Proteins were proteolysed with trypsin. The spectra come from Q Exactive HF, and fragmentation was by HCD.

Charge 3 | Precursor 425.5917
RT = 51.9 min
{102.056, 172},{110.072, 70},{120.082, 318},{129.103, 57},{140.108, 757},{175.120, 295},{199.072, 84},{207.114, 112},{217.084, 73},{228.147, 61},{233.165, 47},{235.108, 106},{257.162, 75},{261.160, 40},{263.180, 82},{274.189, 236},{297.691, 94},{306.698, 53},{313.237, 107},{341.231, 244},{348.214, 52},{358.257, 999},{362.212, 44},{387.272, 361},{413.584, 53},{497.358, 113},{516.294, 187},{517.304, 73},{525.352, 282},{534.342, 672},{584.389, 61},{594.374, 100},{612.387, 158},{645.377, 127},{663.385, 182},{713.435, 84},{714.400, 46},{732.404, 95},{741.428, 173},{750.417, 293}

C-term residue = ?
Arginine, R.

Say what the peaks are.
y1+ (175.120), y2+ (274.189), y3+ (387.272), y4+ (534.342), y5+ (663.385), y6+ (750.417), b2+ (228.147), b3+ (341.231), b4+ (525.352), b4++ (263.180), b5+ (612.387), b5++ (306.698), b6+ (741.428), y2-NH3+ (257.162), y5-H2O+ (645.377), y6-H2O+ (732.404), b5-H2O+ (594.374), b5-H2O++ (297.691), b6-H2O++ (362.212), a3+ (313.237), a4+ (497.358), a5+ (584.389), a6+ (713.435), int(SE-H2O) (199.072), int(SE) (217.084), int(FL-CO) (233.165), int(FL) (261.160), Imm-E (102.056), Imm-F (120.082)

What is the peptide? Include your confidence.
* RALK(prop)SEFLVR 0.90

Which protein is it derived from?
Transcriptional regulator protein Pur-beta (PURB, Q96QR8), residues 117 to 126 (other genes whose proteins hold it: 1).